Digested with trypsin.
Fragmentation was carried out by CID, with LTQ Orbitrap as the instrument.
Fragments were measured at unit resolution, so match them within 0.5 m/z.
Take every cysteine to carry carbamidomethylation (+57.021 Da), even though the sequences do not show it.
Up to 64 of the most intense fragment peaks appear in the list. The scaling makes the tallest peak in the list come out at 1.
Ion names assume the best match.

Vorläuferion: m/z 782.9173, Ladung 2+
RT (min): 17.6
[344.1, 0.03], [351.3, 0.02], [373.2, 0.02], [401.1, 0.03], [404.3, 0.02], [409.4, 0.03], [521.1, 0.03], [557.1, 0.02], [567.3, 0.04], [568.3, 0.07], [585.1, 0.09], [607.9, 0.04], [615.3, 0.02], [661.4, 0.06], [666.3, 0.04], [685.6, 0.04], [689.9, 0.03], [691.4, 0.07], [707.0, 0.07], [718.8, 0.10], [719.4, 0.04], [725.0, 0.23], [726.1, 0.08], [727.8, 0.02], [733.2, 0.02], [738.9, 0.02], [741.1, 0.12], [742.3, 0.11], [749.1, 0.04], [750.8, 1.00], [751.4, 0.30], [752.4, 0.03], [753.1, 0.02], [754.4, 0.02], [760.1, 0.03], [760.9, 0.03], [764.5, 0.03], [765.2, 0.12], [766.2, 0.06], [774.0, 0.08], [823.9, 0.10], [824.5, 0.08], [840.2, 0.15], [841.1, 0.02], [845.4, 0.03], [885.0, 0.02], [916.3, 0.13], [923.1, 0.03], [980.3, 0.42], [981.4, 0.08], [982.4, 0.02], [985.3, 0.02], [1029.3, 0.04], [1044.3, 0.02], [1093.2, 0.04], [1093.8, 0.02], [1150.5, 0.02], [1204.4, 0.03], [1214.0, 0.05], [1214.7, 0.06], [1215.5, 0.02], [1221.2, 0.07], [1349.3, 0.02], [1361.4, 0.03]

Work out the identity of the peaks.
344.1 [b3], 521.1 [y5], 557.1 [a5], 568.3 [b5-17], 585.1 [b5], 725.0 [y7], 726.1 [y7 M+1], 741.1 [b7], 840.2 [b8], 841.1 [b8 M+1], 923.1 [y9], 980.3 [y10], 981.4 [y10 M+1], 1044.3 [b10], 1204.4 [y12-17], 1361.4 [b13]

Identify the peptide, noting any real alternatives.
SKQQIGVVGM[Oxidation]AVM[Oxidation]GK
Conf.: 99%